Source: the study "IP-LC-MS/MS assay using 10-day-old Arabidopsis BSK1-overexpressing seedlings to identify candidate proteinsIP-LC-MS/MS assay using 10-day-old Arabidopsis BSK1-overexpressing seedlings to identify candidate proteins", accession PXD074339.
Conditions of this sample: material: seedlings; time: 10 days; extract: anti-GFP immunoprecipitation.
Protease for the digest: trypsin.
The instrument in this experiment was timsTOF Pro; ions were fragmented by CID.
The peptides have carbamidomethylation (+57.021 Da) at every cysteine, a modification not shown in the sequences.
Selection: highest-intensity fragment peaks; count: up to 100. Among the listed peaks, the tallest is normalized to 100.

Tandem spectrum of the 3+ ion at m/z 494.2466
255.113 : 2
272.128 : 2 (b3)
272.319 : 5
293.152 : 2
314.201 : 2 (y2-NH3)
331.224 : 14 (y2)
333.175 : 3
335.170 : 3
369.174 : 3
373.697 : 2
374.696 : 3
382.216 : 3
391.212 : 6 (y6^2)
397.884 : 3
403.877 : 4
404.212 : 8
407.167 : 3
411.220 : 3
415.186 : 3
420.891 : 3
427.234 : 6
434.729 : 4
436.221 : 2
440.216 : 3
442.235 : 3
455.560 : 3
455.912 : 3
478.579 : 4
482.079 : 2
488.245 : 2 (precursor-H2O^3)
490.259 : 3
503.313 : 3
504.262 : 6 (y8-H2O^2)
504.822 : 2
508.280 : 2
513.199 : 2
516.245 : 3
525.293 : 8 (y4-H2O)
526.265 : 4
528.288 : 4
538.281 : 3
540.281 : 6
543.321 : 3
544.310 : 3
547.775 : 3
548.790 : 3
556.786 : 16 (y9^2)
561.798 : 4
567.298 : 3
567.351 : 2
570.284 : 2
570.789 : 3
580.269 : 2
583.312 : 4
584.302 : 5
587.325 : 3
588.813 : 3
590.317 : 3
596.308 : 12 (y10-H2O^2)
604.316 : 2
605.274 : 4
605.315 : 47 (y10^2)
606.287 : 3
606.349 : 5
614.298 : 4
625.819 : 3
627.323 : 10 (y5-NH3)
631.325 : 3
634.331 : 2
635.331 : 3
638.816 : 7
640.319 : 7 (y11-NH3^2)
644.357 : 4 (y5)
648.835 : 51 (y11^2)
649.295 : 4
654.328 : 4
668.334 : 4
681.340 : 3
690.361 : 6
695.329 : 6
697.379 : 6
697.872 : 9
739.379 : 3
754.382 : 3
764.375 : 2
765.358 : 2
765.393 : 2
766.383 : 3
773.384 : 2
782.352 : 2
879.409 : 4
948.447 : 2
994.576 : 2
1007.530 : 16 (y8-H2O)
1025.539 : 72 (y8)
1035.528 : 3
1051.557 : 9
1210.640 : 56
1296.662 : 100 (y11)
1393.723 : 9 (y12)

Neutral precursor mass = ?
1479.718 Da, i.e. (m/z − 1.00728) × 3.

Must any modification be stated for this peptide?
No modifications to list.

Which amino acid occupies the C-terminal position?
That is arginine (R).

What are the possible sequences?
SPSPSPFHTPDRR - 0.99

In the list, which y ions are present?
y2, y5, y6, y8, y9, y10, y11 and y12.

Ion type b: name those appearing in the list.
b3.